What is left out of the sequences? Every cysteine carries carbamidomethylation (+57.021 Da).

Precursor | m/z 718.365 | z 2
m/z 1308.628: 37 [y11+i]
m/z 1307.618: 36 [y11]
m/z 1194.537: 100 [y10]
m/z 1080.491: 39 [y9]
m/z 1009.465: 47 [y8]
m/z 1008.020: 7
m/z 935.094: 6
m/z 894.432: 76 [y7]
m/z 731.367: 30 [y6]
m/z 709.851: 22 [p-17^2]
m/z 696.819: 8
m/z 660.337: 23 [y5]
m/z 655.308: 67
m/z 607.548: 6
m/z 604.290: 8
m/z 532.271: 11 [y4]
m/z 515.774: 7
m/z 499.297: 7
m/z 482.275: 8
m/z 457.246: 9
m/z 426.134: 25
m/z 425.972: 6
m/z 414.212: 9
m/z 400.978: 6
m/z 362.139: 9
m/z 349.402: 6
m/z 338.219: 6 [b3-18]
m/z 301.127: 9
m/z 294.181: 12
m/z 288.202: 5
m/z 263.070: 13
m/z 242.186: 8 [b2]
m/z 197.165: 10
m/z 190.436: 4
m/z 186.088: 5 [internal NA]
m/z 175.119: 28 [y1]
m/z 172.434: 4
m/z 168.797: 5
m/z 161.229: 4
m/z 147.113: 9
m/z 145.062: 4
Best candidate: KLNADYAQEVER (very high)
Chemical formula: C61H98N18O22; Calculated monoisotopic mass: 1434.7103 Da; Bonds covered: 9 of 11; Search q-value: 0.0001; From protein: Chemotaxis protein (Bd0663, Q6MQ24); Organism: Bdellovibrio bacteriovorus; Measured neutral mass: 1434.715 Da; Order taken from the database: E9-E11

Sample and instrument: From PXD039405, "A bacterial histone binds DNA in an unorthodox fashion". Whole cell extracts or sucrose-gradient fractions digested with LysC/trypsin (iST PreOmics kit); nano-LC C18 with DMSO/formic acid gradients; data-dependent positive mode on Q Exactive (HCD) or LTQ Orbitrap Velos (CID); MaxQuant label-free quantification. Conditions of this sample: organism: Bdellovibrio bacteriovorus; material: cells; extract: whole cell extract; method: Q Exactive, HCD, 120 min gradient. The protein sample was treated with trypsin for digestion. Fragmentation technique: HCD.